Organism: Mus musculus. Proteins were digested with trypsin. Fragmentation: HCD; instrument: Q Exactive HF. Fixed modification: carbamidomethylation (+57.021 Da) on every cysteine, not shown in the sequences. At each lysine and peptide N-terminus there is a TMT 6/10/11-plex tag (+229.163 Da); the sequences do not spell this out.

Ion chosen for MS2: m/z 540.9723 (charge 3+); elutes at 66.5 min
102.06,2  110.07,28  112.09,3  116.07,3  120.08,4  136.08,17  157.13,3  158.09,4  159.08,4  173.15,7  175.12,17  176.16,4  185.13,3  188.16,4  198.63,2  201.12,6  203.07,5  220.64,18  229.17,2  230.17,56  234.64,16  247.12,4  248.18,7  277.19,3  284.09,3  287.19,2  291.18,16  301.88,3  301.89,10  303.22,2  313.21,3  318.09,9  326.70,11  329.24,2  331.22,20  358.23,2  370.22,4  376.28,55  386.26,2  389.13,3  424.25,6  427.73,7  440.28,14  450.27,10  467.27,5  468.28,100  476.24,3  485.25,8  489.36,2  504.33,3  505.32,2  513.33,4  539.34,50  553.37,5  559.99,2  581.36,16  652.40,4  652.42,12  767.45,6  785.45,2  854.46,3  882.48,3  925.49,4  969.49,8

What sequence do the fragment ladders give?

With m/z 540.9723 and charge 3+, the precursor has a neutral mass of 1619.895 Da.

y ladder (C-terminus first), start = water + proton (19.018):
y1 376.28: +357.26 = K(+229.16)
y2 539.34: +163.06 = Y
y3 652.42: +113.08 = L/I
y4 767.45: +115.03 = D
y5 882.48: +115.03 = D
Subtract the last y ion from the whole peptide (MH+): 738.42 = a gap (residues unknown)

b ladder, starting at 1.007 for a proton, read from the N-terminus:
b1 331.22: +330.21 = T with the terminal +229.16
b2 468.28: +137.06 = H
b3 581.36: +113.08 = L/I
b4 652.40: +71.04 = A
b6 854.46: +202.06 = a gap that could be A + M, or D + S
b7 969.49: +115.03 = D
Difference between MH+ less water and the last b ion: 633.40 = a gap (residues unknown)

Between the cleavages of b 652.40 and y 882.48, by the precursor mass: 87.03 = S

THLASDDLYK matches; calculated mass 1619.892 Da. The ladders do not distinguish L from I.

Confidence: high, 99%
Fragment ions:
* 110.07 = imm. H
* 136.08 = imm. Y
* 157.13 = internal LA-CO
* 159.08 = internal AS
* 185.13 = internal LA
* 203.07 = internal SD
* 230.17 = intact tag
* 234.64 = b2(2+)
* 291.18 = b3(2+)
* 303.22 = a1
* 318.09 = internal SDD
* 326.70 = b4(2+)
* 331.22 = b1
* 370.22 = b5(2+)
* 376.28 = y1
* 389.13 = internal ASDD
* 427.73 = b6(2+)
* 440.28 = a2
* 450.27 = b2-H2O
* 468.28 = b2
* 476.24 = b7-H2O(2+)
* 485.25 = b7(2+)
* 539.34 = y2
* 553.37 = a3
* 581.36 = b3
* 652.40 = b4
* 652.42 = y3
* 767.45 = y4
* 854.46 = b6
* 882.48 = y5
* 969.49 = b7